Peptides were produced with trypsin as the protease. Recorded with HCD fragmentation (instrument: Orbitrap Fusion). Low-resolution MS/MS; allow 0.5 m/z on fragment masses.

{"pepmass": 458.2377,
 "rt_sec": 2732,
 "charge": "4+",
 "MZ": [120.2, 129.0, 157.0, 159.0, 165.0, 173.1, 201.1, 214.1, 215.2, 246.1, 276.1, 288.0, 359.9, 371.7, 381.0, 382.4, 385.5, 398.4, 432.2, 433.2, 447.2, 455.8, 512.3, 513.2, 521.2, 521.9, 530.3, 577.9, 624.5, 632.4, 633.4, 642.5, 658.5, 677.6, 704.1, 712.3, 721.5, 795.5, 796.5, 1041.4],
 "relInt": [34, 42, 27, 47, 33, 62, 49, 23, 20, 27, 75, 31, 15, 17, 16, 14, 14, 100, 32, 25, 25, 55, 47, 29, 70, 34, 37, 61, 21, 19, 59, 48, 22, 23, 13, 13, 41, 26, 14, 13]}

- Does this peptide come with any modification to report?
  No, there is none to report.

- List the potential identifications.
  FQLSAEIMDHQNRLK (very high, 99%)

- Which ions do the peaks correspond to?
  120.2 (imm(F)); 129.0 (y_1-H2O); 276.1 (b_2); 398.4 (y_3-H2O or y_6^2); 455.8 (y_7^2); 521.2 (y_8^2); 530.3 (y_4); 577.9 (y_9^2); 642.5 (y_10^2); 658.5 (y_5); 677.6 (y_11^2); 712.3 (y_12-H2O^2); 721.5 (y_12^2); 795.5 (y_6); 796.5 (y_6 isotope); 1041.4 (y_8)

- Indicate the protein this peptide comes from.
  FYVE and coiled-coil domain-containing protein 1 (Fyco1, Q8VDC1), residues 964 to 978.

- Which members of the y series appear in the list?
  y4, y5, y6, y7, y8, y9, y10, y11 and y12.

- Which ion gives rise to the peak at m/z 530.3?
  The peak at m/z 530.3 is assigned to y_4, which represents the last 4 residues (NRLK), charge 1+.